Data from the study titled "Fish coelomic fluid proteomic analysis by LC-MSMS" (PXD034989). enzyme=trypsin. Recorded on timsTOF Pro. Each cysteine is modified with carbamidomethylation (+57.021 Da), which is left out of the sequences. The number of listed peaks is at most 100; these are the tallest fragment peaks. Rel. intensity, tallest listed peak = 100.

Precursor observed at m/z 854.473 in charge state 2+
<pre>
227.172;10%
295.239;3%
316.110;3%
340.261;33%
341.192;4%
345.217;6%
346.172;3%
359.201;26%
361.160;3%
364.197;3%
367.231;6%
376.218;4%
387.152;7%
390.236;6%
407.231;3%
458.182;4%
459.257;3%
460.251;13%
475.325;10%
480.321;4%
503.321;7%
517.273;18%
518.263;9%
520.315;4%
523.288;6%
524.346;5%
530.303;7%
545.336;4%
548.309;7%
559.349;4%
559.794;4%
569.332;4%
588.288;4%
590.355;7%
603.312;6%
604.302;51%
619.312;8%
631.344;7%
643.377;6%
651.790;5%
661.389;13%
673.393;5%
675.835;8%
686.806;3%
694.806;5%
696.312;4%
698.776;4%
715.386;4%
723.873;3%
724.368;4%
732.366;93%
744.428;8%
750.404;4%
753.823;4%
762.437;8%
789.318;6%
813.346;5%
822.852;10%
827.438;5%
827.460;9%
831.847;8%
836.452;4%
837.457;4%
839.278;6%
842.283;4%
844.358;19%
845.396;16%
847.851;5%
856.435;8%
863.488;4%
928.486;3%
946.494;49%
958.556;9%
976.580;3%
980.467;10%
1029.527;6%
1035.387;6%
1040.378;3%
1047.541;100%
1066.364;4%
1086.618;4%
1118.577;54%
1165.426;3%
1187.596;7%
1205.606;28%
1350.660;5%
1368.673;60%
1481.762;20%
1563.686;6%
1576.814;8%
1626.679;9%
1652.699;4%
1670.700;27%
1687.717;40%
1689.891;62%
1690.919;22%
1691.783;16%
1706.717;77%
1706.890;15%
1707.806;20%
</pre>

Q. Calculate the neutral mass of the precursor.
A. The neutral mass is 1706.931 Da, from (m/z − 1.00728) × 2.

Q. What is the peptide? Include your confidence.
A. LLIYSATTLQSGTPSR [very likely]

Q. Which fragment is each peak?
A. b2 = 227.172; b3 = 340.261; y3-H2O = 341.192; y3 = 359.201; internal-LIY = 390.236; y4 = 460.251; a4 = 475.325; b4 = 503.321; y5 = 517.273; y11++ = 559.794; b5 = 590.355; y12++ = 603.312; y6 = 604.302; b6-H2O = 643.377; b6 = 661.389; y13-H2O++ = 675.835; y7 = 732.366; b7-H2O = 744.428; b7 = 762.437; y8-H2O = 827.438; b8 = 863.488; y9-H2O = 928.486; y9 = 946.494; b9-H2O = 958.556; b9 = 976.580; y10-H2O = 1029.527; y10 = 1047.541; b10-H2O = 1086.618; y11 = 1118.577; y12-H2O = 1187.596; y12 = 1205.606; y13-H2O = 1350.660; y13 = 1368.673; y14 = 1481.762; y15-H2O = 1576.814

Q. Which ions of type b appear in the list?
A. b2, b3, b4, b5, b6, b7, b8 and b9.